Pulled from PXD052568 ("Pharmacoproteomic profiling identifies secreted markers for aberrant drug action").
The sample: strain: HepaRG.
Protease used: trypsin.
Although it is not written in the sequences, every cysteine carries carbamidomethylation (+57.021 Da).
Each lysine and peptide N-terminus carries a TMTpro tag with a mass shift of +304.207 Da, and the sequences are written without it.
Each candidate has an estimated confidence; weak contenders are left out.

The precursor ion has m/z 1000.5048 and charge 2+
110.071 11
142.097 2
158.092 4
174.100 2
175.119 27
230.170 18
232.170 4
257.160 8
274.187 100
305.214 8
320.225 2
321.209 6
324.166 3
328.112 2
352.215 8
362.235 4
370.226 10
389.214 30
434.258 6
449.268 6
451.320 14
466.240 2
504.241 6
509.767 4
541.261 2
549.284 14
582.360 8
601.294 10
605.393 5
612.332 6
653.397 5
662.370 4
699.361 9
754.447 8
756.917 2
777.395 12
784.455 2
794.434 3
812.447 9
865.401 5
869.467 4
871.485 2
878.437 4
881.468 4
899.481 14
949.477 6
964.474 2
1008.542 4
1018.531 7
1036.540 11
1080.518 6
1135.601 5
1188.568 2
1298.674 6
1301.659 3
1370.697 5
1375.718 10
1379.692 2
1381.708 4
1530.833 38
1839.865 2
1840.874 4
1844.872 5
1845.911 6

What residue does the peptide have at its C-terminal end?
That is arginine (R).

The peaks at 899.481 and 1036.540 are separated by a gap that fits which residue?
A residue mass of 137.059, that of histidine (H), matches the observed gap of 137.059.

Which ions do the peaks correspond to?
y1 (175.119); y2 (274.187); y3 (389.214); y4 (504.241); y5 (601.294); y7 (865.401); y8 (964.474); y10 (1188.568); y11 (1301.659); b1 (362.235); b2 (449.268); b3 (612.332); b4 (699.361); b5 (812.447); b6 (899.481); b7 (1036.540); b8 (1135.601); b9 (1298.674); y1-NH3 (158.092); y2-NH3 (257.160); b5-H2O (794.434); b6-H2O (881.468); b7-H2O (1018.531); b7-H2O 2+ (509.767); b10-H2O (1381.708); a5 (784.455); a6 (871.485); a7 (1008.542); int. SHV (324.166); int. PN[Deamidated]D (328.112); imm. H (110.071); tag ion (305.214)

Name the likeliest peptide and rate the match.
1. GSYSLSHVYTPN[Deamidated]DVR, probability 99%